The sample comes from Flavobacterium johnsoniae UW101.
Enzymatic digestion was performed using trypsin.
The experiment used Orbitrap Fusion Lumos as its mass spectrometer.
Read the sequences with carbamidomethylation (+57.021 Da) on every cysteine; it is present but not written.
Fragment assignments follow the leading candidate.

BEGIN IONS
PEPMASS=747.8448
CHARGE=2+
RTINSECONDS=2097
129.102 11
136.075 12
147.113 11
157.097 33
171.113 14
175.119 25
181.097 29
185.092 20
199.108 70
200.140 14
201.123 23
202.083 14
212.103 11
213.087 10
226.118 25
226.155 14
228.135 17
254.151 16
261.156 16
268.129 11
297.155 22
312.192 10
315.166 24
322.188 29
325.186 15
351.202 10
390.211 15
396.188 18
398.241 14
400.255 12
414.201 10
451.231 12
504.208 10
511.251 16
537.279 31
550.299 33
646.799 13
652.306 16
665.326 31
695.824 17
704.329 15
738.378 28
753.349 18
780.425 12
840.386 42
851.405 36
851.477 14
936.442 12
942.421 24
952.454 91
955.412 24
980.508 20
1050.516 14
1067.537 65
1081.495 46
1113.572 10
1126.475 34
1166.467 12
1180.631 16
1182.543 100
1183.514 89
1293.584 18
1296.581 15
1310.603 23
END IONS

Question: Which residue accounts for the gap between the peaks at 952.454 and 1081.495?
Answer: A gap of 129.041 fits glutamate (E), residue mass 129.043.

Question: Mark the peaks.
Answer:
157.097 → a2
175.119 → y1
185.092 → b2
322.188 → y2
396.188 → b4-H2O
414.201 → b4
451.231 → y3
550.299 → y4
646.799 → y10-H2O 2+
665.326 → y5
695.824 → y11-NH3 2+
704.329 → y11 2+
851.405 → y6
952.454 → y7
1081.495 → y8
1182.543 → y9
1293.584 → y10-NH3
1310.603 → y10

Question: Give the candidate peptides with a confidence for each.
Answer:
#1 SPQTETWDVEFR - 0.99